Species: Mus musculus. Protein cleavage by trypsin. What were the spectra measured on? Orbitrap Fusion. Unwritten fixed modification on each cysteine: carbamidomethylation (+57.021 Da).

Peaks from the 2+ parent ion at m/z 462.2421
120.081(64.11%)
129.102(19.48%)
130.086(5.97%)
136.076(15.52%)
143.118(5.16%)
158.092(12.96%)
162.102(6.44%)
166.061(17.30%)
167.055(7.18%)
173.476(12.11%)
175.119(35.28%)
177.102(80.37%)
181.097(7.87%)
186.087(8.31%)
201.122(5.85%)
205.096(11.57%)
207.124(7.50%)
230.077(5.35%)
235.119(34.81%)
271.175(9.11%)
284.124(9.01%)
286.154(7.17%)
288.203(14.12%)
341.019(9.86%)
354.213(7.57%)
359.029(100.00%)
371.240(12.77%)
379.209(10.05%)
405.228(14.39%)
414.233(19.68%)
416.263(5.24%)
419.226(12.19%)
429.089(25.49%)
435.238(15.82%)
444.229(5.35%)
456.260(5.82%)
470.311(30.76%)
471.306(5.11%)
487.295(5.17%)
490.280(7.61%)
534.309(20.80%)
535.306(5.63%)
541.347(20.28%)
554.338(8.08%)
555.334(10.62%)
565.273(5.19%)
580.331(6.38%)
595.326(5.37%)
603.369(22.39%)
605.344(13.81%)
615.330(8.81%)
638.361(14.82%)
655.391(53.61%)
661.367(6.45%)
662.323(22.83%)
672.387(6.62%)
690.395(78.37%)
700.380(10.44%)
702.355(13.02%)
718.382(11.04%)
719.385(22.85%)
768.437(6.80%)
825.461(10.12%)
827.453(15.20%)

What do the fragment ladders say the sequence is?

The precursor ion (m/z 462.2421, charge 2+) has a neutral mass of 922.470 Da.

y series, read from the C-terminus, beginning at water plus a proton (19.018):
y1 175.119: +156.101 = R
y2 288.203: +113.084 = L/I
y3 435.238: +147.035 = M(+15.99)
y4 534.309: +99.071 = V
y5 605.344: +71.035 = A
y6 719.385: +114.041 = N
The whole peptide (MH+) lies 204.09 above the last y ion, matching perhaps F + G (order unknown)

The steps fix <204.09>NAVM[+15.9949]LR, where a mass stands for residues that they leave open. Mass does not tell L from I, so L stands for either.

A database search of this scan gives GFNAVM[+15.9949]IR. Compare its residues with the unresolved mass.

The gap of 204.09 is GF, calculated 204.090.
The peptide's calculated mass is 922.469 Da.

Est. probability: 99%
Peaks accounted for: y_1 +R 175.12, y_2 +I 288.20, y_3 +M[+15.9949] 435.24, y_4 +V 534.31, y_5 +A 605.34, y_6 +N 719.39, b_2 +GF 205.10, y_1-NH3 158.09, y_2-NH3 271.18, y_3-CH4SO 371.24, y_4-CH4SO 470.31, y_5-CH4SO 541.35, y_6-CH4SO 655.39, y_6-NH3 702.36, a_2 177.10, imm F 120.08
Probably mixed in: KPMVVLGSSALQR (3+, m/z 462.60): y_3 416.26, b_4 456.26, y_4 487.30, b_5 555.33, y_7 718.38